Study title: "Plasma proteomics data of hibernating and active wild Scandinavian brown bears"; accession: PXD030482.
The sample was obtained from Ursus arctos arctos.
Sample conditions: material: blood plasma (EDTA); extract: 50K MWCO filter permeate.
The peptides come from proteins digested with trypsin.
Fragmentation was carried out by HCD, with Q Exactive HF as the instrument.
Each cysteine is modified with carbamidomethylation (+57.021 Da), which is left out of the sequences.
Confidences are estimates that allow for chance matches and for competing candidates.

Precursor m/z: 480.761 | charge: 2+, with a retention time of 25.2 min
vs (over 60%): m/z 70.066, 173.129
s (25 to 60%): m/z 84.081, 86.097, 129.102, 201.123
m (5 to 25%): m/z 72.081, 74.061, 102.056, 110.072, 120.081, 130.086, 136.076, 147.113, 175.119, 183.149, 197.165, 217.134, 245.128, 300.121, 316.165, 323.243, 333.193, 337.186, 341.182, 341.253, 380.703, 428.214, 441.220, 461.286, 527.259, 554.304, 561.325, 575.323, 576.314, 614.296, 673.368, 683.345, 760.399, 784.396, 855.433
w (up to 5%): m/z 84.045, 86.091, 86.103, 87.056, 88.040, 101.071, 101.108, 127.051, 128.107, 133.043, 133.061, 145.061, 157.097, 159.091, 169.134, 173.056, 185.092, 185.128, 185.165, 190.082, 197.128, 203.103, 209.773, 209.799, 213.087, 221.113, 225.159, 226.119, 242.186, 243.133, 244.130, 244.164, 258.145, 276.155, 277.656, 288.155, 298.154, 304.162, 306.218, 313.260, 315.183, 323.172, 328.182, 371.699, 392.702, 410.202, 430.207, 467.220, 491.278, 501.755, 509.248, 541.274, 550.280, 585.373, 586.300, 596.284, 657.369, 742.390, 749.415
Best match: SLSPDKWK - almost certain
Chemical formula: C44H69N11O13 | Calculated mass: 959.5076 Da | Explained intensity: 63% | Measured neutral mass: 959.507 Da | Cleavage: one end was not made by the enzyme
Assignments: 70.066 = P immonium, 84.081 = K-NH3 immonium, 86.097 = L/I immonium, 88.040 = D immonium, 101.108 = K immonium, 129.102 = y1-H2O, 130.086 = y1-NH3, 147.113 = y1, 157.097 = int(SP-CO), 159.091 = W immonium, 173.129 = a2, 185.092 = int(SP), 201.123 = b2, 213.087 = int(PD), 244.130 = int(DK), 288.155 = b3, 300.121 = int(SPD), 315.183 = y2-H2O, 316.165 = y2-NH3, 328.182 = y5-H2O^2+, 333.193 = y2, 337.186 = y5^2+, 341.182 = int(PDK), 371.699 = y6-H2O^2+, 380.703 = y6^2+, 428.214 = int(SPDK), 430.207 = int(DKW), 461.286 = y3, 527.259 = int(PDKW), 576.314 = y4, 673.368 = y5, 742.390 = y6-H2O, 760.399 = y6